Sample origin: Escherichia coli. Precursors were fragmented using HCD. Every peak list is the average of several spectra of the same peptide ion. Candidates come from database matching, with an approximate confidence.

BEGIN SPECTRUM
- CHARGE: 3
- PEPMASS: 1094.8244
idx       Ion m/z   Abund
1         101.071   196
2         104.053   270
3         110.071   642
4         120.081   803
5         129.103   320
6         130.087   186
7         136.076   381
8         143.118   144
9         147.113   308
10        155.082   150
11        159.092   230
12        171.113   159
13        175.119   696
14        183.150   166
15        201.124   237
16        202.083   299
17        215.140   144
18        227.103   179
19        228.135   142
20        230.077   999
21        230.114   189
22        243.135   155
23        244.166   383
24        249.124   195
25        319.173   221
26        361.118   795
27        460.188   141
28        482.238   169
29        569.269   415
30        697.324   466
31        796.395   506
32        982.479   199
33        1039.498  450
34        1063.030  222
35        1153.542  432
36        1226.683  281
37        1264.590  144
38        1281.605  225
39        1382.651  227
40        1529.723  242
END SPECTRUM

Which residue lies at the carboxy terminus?
Arginine (R)

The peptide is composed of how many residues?
Its length is 28 residues.

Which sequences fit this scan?
NDMVEYFGEHLDGFVFTQNGWVQSYGSR, probability 0.99

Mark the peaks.
230.077 → b2
120.081 → F immonium
361.118 → b3
175.119 → y1
110.071 → H immonium
796.395 → y7
697.324 → y6
1039.498 → y9
1153.542 → y10
569.269 → y5
136.076 → Y immonium
202.083 → a2
104.053 → M immonium
1529.723 → y13
159.092 → W immonium
1382.651 → y12
1281.605 → y11
319.173 → y3
982.479 → y8
101.071 → Q immonium
249.124 → FT internal
230.114 → TQ internal
482.238 → y4
1264.590 → y11-17
228.135 → VQ internal
460.188 → b4

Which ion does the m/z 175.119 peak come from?
mz=175.119; ion=y1; description=the last residue (R), charge 1+

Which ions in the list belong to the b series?
b2, b3 and b4.

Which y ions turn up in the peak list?
y1, y3, y4, y5, y6, y7, y8, y9, y10, y11, y12 and y13.

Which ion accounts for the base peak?
The signal at m/z 230.077 corresponds to b2, namely the first 2 residues (ND), charge 1+.